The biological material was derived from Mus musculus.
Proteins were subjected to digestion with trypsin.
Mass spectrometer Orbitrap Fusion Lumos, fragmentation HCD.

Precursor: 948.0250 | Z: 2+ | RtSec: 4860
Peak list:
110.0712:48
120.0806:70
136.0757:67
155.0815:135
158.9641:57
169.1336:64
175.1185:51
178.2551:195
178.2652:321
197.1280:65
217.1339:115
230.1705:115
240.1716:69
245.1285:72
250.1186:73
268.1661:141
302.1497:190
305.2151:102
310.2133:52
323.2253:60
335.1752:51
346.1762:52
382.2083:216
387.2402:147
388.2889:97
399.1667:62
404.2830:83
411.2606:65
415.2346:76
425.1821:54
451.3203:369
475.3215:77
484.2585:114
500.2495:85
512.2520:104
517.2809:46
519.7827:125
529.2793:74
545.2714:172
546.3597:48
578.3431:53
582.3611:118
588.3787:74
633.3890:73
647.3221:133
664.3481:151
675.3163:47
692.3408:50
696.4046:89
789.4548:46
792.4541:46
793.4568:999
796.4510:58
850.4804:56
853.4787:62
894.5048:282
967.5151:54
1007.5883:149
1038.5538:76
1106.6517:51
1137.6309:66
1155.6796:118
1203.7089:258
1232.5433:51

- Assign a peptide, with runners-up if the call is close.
  FPGINYPVLTPNMK[TMTpro]
Reliability: near certain

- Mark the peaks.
  y1+ = 451.3203, y2+ = 582.3611, y3+ = 696.4046, y4+ = 793.4568, y5+ = 894.5048, y6+ = 1007.5883, y7+ = 1106.6517, y8+ = 1203.7089, b2+ = 245.1285, b3+ = 302.1497, b4+ = 415.2346, b5+ = 529.2793, b6+ = 692.3408, b5-NH3+ = 512.2520, b6-NH3+ = 675.3163, a2+ = 217.1339, a4+ = 387.2402, a6+ = 664.3481, internal PG = 155.0815, internal PV-CO = 169.1336, internal PV = 197.1280, internal PGI = 268.1661, internal PVL = 310.2133, internal PGIN = 382.2083, internal PVLT = 411.2606, internal PGINY = 545.2714, imm(F) = 120.0806, imm(Y) = 136.0757, intact tag = 305.2151

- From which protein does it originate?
  Hydroxymethylglutaryl-CoA lyase, mitochondrial (Hmgcl, P38060), residues 98 to 111.

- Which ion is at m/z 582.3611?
  The ion y2+ gives the peak at m/z 582.3611; it corresponds to the last 2 residues (MK), charge 1+.